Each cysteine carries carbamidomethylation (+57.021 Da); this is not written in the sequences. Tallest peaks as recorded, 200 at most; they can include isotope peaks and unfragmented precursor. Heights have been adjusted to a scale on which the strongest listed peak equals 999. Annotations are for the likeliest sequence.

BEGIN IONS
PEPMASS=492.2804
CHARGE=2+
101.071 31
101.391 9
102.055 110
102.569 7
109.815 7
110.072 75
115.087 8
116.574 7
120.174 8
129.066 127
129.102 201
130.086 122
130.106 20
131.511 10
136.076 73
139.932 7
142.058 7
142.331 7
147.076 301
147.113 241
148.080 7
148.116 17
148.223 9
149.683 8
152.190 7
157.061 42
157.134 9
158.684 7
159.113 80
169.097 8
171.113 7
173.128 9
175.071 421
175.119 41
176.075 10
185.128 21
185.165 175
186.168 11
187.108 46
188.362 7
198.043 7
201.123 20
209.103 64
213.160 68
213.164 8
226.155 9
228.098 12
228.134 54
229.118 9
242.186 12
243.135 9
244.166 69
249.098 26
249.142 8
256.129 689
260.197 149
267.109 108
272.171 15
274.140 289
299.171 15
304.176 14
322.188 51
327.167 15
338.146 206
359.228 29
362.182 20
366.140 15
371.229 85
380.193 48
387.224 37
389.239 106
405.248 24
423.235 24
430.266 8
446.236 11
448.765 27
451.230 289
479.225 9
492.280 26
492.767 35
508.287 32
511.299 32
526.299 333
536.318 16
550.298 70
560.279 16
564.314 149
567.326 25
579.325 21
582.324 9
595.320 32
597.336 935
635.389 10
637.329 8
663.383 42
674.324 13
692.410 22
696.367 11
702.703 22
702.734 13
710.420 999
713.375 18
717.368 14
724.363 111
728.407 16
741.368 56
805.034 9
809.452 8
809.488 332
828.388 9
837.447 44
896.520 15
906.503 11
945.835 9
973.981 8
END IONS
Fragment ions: 102.055 (Imm-E), 110.072 (Imm-H), 129.102 (y1-H2O), 130.086 (y1-NH3), 130.106 (y1-H2O iso1), 147.076 (a2), 147.113 (y1), 148.080 (a2 iso1), 148.116 (y1 iso1), 157.061 (b2-H2O), 157.134 (internal IA-CO), 159.113 (internal SV-CO), 169.097 (internal SV-H2O), 175.071 (b2), 176.075 (b2 iso1), 185.128 (internal IA), 185.165 (internal VI-CO), 186.168 (internal VI-CO iso1), 187.108 (internal SV), 209.103 (internal AH), 213.160 (internal VI), 242.186 (y2-H2O), 243.135 (internal EL), 249.098 (internal HE-H2O), 256.129 (b3-H2O), 260.197 (y2), 267.109 (internal HE), 274.140 (b3), 299.171 (y5^2), 322.188 (internal IAH), 338.146 (internal AHE), 359.228 (a4), 362.182 (internal HEL-H2O), 371.229 (y3-H2O), 380.193 (internal HEL), 387.224 (b4), 389.239 (y3), 405.248 (y7^2), 448.765 (y8^2), 451.230 (internal IAHE), 492.280 (prec^2), 508.287 (y4-H2O), 526.299 (y4), 567.326 (a6), 579.325 (y5-H2O), 595.320 (b6), 597.336 (y5), 692.410 (y6-H2O), 696.367 (a7), 710.420 (y6), 724.363 (b7), 809.452 (a8), 809.488 (y7), 837.447 (b8), 896.520 (y8)
Call: SSVIAHELK
Confidence: secure, 99%
Could also be: -
PTMs: none
Formula: C43H74N12O14
Calculated monoisotopic mass: 982.5447 Da
Mass error: +1.5 ppm
Explained intensity: 85%
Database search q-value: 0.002
Precursor neutral mass: 982.546 Da

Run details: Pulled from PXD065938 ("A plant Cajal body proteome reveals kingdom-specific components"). Species of origin: Nicotiana benthamiana. Experimental condition: material: leaf; extract: streptavidin-enriched biotinylated proteins; treatment: biotin labelling; method: Q Exactive HF, top7; pooled peak list. The digestion used trypsin. Processing: isotope clusters collapsed and converted to charge 1; other peaks left as measured.